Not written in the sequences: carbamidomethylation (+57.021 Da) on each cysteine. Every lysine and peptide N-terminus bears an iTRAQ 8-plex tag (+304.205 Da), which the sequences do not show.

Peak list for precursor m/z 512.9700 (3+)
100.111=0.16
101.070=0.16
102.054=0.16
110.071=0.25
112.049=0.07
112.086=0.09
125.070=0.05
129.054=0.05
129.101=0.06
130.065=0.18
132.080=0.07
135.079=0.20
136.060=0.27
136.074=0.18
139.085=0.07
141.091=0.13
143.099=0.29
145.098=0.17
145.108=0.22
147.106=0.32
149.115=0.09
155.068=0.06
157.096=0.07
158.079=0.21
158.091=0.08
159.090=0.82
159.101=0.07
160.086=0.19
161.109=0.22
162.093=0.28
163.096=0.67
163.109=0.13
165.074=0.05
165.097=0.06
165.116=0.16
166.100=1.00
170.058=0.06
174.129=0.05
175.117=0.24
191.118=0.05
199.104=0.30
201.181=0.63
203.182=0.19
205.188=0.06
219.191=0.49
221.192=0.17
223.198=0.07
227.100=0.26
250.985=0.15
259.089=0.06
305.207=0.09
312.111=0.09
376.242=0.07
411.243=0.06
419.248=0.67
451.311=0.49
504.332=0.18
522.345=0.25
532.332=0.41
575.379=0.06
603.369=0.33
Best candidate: NLAPEWAK (0.85) or something unlisted (0.15)
Mods: only the fixed ones | Intensity explained: 23% | Bond coverage: 4 of 7 | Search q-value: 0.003 | Organism: Drosophila melanogaster
Matched peaks:
451.31	y1
419.25	b1
532.33	b2
603.37	b3
575.38	a3
102.05	immonium E
159.09	immonium W

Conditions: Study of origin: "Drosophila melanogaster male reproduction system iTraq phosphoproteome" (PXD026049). Sample from Drosophila melanogaster. Recorded for this sample: material: male reproductive system (testis, accessory gland, ejaculatory duct, ejaculatory bulb); extract: TiO2 phosphopeptide enrichment; mixed conditions: Wolbachia wMel-infected and uninfected males, 3 replicates each. The digesting enzyme was trypsin. Instrument used: Q Exactive HF. Fragmentation used: HCD.